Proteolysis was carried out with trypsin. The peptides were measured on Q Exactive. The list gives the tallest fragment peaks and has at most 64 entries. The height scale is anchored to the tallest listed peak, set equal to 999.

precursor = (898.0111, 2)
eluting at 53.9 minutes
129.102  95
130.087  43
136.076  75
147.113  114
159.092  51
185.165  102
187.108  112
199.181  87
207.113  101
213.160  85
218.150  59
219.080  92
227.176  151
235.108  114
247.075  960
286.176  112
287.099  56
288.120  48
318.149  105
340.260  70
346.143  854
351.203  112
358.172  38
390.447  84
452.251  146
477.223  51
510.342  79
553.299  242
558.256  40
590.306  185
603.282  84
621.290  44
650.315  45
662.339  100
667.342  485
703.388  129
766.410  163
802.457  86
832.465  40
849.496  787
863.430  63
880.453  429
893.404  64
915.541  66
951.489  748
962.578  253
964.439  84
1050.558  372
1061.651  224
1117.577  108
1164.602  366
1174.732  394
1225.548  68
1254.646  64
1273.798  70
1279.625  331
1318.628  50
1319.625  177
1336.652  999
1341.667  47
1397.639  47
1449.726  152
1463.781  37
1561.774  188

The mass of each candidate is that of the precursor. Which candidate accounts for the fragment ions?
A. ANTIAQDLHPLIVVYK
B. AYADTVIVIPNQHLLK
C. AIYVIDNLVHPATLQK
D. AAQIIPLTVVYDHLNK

The answer is B, AYADTVIVIPNQHLLK.

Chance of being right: 0.99
Matched peaks:
y1	147.113
y4	510.342
y7	849.496
y8	962.578
y9	1061.651
y10	1174.732
y11	1273.798
b2	235.108
b6	621.290
y1-H2O	129.102
y1-NH3	130.087
y7-NH3	832.465
b6-H2O	603.282
a2	207.113
internal-ADT	288.120
internal-PNQH	477.223
internal-PNQHL	590.306
internal-PNQHLL	703.388
Imm-Y	136.076
Apparently also in the isolation window: SVVIATGGFAGNSEMVEK, 2+, precursor 898.45. Ions: b2 187.108, b3 286.176, y8 893.404, y9 964.439, y12 1225.548, y14 1397.639